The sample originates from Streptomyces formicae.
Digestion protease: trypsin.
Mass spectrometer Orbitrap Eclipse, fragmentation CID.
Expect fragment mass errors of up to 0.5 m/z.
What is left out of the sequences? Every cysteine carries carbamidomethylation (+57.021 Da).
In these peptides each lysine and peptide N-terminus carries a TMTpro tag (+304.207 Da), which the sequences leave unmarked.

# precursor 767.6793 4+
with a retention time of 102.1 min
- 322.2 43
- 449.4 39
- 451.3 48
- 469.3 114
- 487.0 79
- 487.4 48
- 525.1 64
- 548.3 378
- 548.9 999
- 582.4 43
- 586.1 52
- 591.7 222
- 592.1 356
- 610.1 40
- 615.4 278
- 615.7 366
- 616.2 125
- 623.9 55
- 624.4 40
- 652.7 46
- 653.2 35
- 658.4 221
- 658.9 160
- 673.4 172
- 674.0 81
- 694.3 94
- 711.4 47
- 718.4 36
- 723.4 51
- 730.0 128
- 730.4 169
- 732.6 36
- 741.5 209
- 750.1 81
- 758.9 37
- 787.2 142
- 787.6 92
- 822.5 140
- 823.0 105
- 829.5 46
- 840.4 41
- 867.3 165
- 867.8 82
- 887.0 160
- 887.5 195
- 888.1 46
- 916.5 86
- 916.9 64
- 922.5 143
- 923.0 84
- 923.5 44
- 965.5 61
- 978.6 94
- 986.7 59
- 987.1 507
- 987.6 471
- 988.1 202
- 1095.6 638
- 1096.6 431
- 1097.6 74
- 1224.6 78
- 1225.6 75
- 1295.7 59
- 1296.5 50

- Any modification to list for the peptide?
  No, none to report.

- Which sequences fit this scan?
  1. KAPLLDVLNAEAEPSAEELFFR 99%

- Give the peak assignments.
  322.2,y2
451.3,y3-18
469.3,y3
548.3,y9(2+)
582.4,y4
623.9,b6(2+)
673.4,b7(2+)
694.3,y5-17
711.4,y5
730.4,b8(2+)
787.2,b9(2+)
823.0,b10(2+)
840.4,y6
887.0,b11(2+)
922.5,b12(2+)
987.1,b13(2+)
1095.6,y9
1096.6,y9 iso1
1224.6,y10
1225.6,y10 iso1
1295.7,y11
1296.5,y11 iso1